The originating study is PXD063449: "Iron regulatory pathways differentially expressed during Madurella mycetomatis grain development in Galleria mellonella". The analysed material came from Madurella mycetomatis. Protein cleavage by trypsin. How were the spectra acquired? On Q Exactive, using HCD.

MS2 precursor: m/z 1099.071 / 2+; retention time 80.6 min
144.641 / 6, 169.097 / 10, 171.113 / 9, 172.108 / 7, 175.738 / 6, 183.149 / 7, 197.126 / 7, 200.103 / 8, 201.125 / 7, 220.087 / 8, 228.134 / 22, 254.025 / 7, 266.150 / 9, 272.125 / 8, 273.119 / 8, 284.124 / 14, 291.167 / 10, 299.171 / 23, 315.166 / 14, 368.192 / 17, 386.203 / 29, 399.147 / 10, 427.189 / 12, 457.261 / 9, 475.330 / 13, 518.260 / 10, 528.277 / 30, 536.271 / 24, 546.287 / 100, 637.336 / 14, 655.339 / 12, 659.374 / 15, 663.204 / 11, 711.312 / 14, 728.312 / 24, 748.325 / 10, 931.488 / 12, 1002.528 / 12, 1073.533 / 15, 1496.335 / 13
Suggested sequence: GGLVGEAAVAVAEAATGNLPGTSGK, probability 90%
Modified residues: none | Molecular formula: C93H157N27O34 | Share of listed intensity explained: 45% | Cleavages seen: 7 of 24 | Source protein: Peroxisomal membrane protein PMP22 (MMYC01_203325, A0A175W846) | Protein's organism: Madurella mycetomatis | Precursor neutral mass: 2196.127 Da | Residues whose order the peaks leave open: G1-L3, V4-A8, V9-A14, T16-N18, P20-T22, S23-K25
Fragment assignments: 546.287 y6+, 528.277 y6-H2O+, 386.203 internal TGNL, 228.134 b3+, 659.374 y7+, 637.336 b8-H2O+, 931.488 y10+, 1002.528 y11+, 655.339 b8+, 291.167 y3+, 272.125 internal EAA, 273.119 internal TGN